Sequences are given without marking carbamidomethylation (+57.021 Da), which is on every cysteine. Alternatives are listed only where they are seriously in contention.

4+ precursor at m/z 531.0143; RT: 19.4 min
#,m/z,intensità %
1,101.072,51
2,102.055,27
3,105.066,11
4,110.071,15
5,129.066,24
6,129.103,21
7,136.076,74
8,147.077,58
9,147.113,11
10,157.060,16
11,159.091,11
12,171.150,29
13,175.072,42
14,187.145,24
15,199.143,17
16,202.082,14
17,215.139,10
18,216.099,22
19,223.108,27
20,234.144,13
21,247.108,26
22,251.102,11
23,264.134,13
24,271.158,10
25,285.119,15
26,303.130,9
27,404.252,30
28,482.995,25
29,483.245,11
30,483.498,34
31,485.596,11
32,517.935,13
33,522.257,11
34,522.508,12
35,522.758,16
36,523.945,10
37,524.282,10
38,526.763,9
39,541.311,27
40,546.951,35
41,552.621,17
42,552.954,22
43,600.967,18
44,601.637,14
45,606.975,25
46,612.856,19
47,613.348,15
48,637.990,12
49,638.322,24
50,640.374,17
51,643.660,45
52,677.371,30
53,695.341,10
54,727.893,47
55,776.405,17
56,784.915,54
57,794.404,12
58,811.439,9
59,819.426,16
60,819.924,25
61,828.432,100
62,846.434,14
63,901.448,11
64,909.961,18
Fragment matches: y1 +K (147.113), y2 +S (234.144), y4 +GL (404.252), y5 +H (541.311), y5^2 (271.158), y6 +V (640.374), y10^2 (612.856), y11^2 +E (677.371), y12^2 +T (727.893), y12^3 (485.596), y13^2 +N (784.915), y14^2 +S (828.432), y14^3 (552.621), y15^2 +Y (909.961), y15^3 (606.975), b2 +SS (175.072), b3 +Q (303.130), y1-H2O (129.103), y5-NH3 (524.282), y13-NH3^2 (776.405), y14-H2O^2 (819.426), y14-NH3^2 (819.924), y15-NH3^2 (901.448), b2-H2O (157.060), b3-H2O (285.119), a2 (147.077), precursor-NH3^4 (526.763), int SN (202.082), int SQ (216.099), int YS-CO (223.108), int YS (251.102), immonium Q (101.072), immonium E (102.055), immonium H (110.071), immonium Y (136.076), immonium W (159.091), y14^3 M+1 (552.954)
Candidate: SSQYSNTEERLWVHGLSK
Chance of being right: 99%
PTMs: none
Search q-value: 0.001
Protein match: Semenogelin-1 (SEMG1, P04279)
Organism: Homo sapiens
Cleavage: one end was not made by the enzyme
Residues the ladder does not order: E9-W12, G15-L16

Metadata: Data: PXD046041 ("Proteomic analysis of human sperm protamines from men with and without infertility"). Organism: Homo sapiens. Sample details: material: sperm; extract: acid-extracted protamines, gel bands of protamine 1 and 2. Cleaved with trypsin. Instrument of acquisition: Orbitrap Fusion Lumos.